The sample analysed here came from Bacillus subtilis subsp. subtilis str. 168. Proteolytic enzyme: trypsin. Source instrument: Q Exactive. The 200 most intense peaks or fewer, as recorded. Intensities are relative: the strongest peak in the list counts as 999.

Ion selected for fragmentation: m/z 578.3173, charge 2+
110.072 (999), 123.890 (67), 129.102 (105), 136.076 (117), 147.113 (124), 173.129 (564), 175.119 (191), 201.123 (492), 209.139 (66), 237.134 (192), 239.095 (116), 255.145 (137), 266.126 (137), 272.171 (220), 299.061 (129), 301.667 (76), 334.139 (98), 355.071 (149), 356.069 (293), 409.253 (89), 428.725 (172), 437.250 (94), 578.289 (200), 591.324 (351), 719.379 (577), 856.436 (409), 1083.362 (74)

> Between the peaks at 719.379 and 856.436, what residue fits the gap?
Gap: 137.057 | Match: histidine (H) | Residue mass: 137.059

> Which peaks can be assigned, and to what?
175.119 → y1
272.171 → y2
591.324 → y5
719.379 → y6
856.436 → y7
428.725 → y7++
201.123 → b2
437.250 → b4
255.145 → y2-NH3
173.129 → a2
409.253 → a4
209.139 → internal-VH-CO
237.134 → internal-VH
266.126 → internal-HQ
110.072 → imm(H)

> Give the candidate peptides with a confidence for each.
SLVHQAFTPR
ID confidence: very high